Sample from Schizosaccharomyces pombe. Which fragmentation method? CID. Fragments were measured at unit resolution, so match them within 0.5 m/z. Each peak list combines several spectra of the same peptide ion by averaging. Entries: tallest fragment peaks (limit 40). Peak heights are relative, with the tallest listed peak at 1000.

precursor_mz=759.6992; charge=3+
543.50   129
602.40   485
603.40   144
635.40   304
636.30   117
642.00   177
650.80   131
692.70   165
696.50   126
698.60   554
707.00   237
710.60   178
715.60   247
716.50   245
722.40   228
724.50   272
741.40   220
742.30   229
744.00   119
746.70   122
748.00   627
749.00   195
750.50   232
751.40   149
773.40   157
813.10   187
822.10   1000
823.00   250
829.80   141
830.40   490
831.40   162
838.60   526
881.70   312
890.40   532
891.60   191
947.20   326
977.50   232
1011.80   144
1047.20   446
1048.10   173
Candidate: IAAEIHPGEHGSTFGGNPVAC[+57.0215]R (90%)
Molecular formula: C97H149N31O31S
Calculated mass: 2276.0756 Da
Intensity explained: 58%
From protein: Probable acetylornithine aminotransferase, mitochondrial (arg1, O74548)
Position in protein: 311-332
Taxon: Schizosaccharomyces pombe
Residues whose order the peaks leave open: I1-A2, P7-T13, G16-N17, P18-R22
Peaks accounted for:
543.50   129 "unassigned"
602.40   485 "y5"
603.40   144 "y5 13C"
635.40   304 "b6"
636.30   117 "b6 13C"
642.00   177 "b13-H2O++"
650.80   131 "b13++"
692.70   165 "unassigned"
696.50   126 "unassigned"
698.60   554 "y20+++"
707.00   237 "unassigned"
710.60   178 "unassigned"
715.60   247 "unassigned"
716.50   245 "unassigned"
722.40   228 "unassigned"
724.50   272 "b14++"
741.40   220 "unassigned"
742.30   229 "unassigned"
744.00   119 "b15-H2O++"
746.70   122 "unassigned"
748.00   627 "unassigned"
749.00   195 "unassigned"
750.50   232 "unassigned"
751.40   149 "unassigned"
773.40   157 "y7"
813.10   187 "unassigned"
822.10   1000 "y16++"
823.00   250 "unassigned"
829.80   141 "unassigned"
830.40   490 "y8"
831.40   162 "y8 13C"
838.60   526 "b17++"
881.70   312 "unassigned"
890.40   532 "y17++"
891.60   191 "unassigned"
947.20   326 "y18++"
977.50   232 "y9"
1011.80   144 "y19++"
1047.20   446 "y20++"
1048.10   173 "unassigned"